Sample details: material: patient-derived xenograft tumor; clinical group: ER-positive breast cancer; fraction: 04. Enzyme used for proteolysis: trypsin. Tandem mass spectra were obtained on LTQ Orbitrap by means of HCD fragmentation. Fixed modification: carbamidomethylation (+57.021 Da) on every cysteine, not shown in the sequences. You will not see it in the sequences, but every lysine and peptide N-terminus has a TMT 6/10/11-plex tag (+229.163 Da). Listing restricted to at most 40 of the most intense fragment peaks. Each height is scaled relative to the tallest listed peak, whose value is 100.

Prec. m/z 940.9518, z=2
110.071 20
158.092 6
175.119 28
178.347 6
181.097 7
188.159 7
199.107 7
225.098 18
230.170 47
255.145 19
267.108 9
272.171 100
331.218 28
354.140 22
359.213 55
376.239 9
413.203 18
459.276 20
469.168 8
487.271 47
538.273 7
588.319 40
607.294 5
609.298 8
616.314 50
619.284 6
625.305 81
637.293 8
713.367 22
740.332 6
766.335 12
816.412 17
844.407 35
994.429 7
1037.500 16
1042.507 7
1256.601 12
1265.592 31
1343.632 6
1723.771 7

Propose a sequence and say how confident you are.
EQEPMPTVDSHEPR (99%)

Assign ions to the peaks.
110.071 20 imm H
158.092 6 y_1-NH3
175.119 28 y_1
178.347 6 ?
181.097 7 internal PT-H2O
188.159 7 ?
199.107 7 internal PT
225.098 18 internal SH
230.170 47 cleaved tag
255.145 19 y_2-NH3
267.108 9 internal HE
272.171 100 y_2
331.218 28 a_1
354.140 22 internal SHE
359.213 55 b_1
376.239 9 ?
413.203 18 internal PTVD
459.276 20 a_2
469.168 8 internal DSHE
487.271 47 b_2
538.273 7 y_4
588.319 40 a_3
607.294 5 y_5-H2O
609.298 8 ?
616.314 50 b_3
619.284 6 ?
625.305 81 y_5
637.293 8 internal PTVDSH
713.367 22 b_4
740.332 6 y_6
766.335 12 ?
816.412 17 a_5
844.407 35 b_5
994.429 7 ?
1037.500 16 y_9
1042.507 7 b_7
1256.601 12 b_9
1265.592 31 y_11
1343.632 6 b_10
1723.771 7 ?

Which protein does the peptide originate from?
Jupiter microtubule associated homolog 2 (JPT2, Q9H910, Homo sapiens), residues 153 to 166.

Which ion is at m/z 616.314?
The ion b_3 gives the peak at m/z 616.314; it corresponds to the first 3 residues (EQE), charge 1+.

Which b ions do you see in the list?
b1, b2, b3, b4, b5, b7, b9 and b10.

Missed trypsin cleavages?
None present.